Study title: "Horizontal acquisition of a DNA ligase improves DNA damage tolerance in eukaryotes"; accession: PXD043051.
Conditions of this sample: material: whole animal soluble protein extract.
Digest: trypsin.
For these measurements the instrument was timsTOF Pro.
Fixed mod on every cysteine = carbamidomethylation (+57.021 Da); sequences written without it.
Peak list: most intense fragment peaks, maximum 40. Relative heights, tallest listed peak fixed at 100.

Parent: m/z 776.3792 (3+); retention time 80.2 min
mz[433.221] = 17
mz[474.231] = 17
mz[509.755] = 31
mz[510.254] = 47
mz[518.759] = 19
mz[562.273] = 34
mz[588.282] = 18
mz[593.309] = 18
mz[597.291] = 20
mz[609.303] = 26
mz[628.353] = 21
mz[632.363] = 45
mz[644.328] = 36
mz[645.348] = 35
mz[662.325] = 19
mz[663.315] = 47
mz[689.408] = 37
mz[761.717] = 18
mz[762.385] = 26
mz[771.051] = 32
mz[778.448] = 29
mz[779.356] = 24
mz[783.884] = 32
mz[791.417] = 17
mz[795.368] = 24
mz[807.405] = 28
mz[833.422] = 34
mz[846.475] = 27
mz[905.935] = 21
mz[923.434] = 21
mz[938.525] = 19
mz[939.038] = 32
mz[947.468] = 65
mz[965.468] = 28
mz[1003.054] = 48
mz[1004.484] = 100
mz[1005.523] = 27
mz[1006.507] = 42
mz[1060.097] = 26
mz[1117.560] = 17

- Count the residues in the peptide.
  22 amino acid residues.

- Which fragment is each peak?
  474.231 is y8^2 | 509.755 is b10-H2O^2 | 518.759 is b10^2 | 562.273 is b11^2 | 644.328 is b6 | 662.325 is b13^2 | 663.315 is y5 | 762.385 is y6 | 807.405 is b7 | 833.422 is y7 | 947.468 is y8 | 965.468 is b9 | 1004.484 is y9 | 1117.560 is y10

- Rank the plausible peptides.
  RGTDTIYGTASSLGNAVDELMR
Assignment confidence: firm, 99%

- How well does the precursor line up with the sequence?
  Expected m/z 776.3814; deviation -2.8 ppm.